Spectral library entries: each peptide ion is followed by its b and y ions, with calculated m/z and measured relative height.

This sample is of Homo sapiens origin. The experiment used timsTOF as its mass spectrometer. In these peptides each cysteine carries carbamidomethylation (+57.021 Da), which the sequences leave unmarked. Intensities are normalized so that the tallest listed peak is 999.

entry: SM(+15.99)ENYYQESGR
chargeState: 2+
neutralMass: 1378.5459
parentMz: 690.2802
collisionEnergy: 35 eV
peak|m/z|abundance|label
1|1145.486|434|y9
2|1016.443|652|y8
3|902.400|999|y7
4|804.287|717|b6
5|739.337|402|y6
6|641.224|652|b5
7|576.274|771|y5
8|448.215|836|y4
9|235.075|576|b2

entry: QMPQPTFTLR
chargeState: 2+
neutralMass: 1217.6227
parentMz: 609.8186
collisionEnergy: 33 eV
peak|m/z|abundance|label
1|959.531|764|y8
2|931.434|378|b8
3|862.478|504|y7
4|734.420|621|y6
5|536.319|730|y4
6|485.218|470|b4
7|389.251|814|y3
8|357.159|999|b3
9|288.203|395|y2
10|260.106|260|b2

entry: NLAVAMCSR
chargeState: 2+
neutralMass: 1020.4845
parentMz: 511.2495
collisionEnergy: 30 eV
peak|m/z|abundance|label
1|794.365|999|y7
2|760.348|492|b7
3|723.328|764|y6
4|624.259|830|y5
5|600.317|389|b6
6|553.222|808|y4
7|469.277|404|b5
8|422.182|448|y3
9|228.134|242|b2

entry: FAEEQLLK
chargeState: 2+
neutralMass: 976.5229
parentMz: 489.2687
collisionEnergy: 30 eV
peak|m/z|abundance|label
1|830.462|945|y7
2|759.425|520|y6
3|718.341|567|b6
4|630.382|999|y5
5|605.257|189|b5
6|501.340|574|y4
7|373.281|864|y3

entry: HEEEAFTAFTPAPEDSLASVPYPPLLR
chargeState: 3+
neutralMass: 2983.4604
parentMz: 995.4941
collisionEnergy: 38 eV
peak|m/z|abundance|label
1|1331.590|163|b12
2|1225.730|363|y11
3|1163.500|444|b10
4|1112.646|370|y10
5|1065.487|429|b20 2+
6|1062.453|74|b9
7|1041.609|459|y9
8|1015.953|703|b19 2+
9|972.437|637|b18 2+
10|962.015|607|y18 2+
11|954.577|74|y8
12|936.918|644|b17 2+
13|915.384|355|b8
14|911.491|74|y17 2+
15|880.376|540|b16 2+
16|855.509|999|y7
17|844.347|377|b7
18|827.446|666|y15 2+
19|758.456|651|y6
20|743.299|74|b6
21|595.393|488|y5
22|531.730|629|b9 2+
23|525.194|525|b4
24|477.792|747|y8 2+
25|428.258|792|y7 2+
26|267.109|792|b2

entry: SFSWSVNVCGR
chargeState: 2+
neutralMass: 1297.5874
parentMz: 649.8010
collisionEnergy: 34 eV
peak|m/z|abundance|label
1|1064.494|593|y9
2|977.462|368|y8
3|791.383|999|y7
4|704.351|473|y6
5|605.282|548|y5
6|392.171|496|y3
7|322.140|443|b3

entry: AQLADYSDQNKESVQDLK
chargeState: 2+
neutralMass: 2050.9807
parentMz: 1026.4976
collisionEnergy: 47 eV
peak|m/z|abundance|label
1|1549.713|197|b14
2|992.432|186|b9
3|818.425|737|y7
4|749.346|197|b7
5|662.314|218|b6
6|602.351|49|y5
7|503.282|999|y4
8|375.224|917|y3
9|260.197|311|y2

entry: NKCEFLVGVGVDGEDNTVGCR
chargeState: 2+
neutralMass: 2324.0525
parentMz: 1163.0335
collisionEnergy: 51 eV
peak|m/z|abundance|label
1|1318.646|594|b12
2|1203.619|257|b11
3|1122.448|455|y10
4|1047.529|761|b9
5|950.400|425|y8
6|891.439|495|b7
7|792.371|267|b6
8|706.330|465|y6
9|679.287|554|b5
10|532.218|999|b4